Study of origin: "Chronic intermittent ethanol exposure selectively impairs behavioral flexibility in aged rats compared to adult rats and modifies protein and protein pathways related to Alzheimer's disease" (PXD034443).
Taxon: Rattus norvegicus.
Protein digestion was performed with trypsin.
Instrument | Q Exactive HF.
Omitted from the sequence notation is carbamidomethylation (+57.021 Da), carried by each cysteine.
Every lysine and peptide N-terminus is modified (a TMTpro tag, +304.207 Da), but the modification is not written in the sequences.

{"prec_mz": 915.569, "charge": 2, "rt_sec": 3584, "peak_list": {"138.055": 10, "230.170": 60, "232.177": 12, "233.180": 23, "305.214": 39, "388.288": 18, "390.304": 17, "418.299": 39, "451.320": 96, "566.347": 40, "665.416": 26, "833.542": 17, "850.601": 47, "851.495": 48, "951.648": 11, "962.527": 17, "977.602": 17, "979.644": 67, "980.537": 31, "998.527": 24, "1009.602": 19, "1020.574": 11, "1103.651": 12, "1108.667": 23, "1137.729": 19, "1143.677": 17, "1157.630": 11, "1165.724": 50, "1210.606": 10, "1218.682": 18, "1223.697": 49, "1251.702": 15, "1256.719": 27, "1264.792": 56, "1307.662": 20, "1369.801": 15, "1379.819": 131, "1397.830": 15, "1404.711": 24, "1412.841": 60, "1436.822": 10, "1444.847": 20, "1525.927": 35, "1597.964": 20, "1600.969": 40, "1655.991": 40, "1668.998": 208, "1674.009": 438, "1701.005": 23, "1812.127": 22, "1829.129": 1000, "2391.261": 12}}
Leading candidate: IKEWVDK (confidence 0.99)
Formula: C67[13C]21H143N13[15N]6O21 | Calculated mass: 1829.1233 Da | Cleavages seen: 6 of 6 | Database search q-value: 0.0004 | Taxon: Rattus norvegicus | Stretches of unproven order: none
Marked peaks:
- 1379.819: b6
- 451.320: y1
- 979.644: b3
- 1412.841: y6
- 1264.792: b5
- 1165.724: b4
- 851.495: y4
- 850.601: b2
- 566.347: y2
- 305.214: cleaved tag
- 418.299: b1
- 980.537: y5
- 665.416: y3
- 1137.729: a4
- 390.304: a1
- 962.527: y5-H2O
- 951.648: a3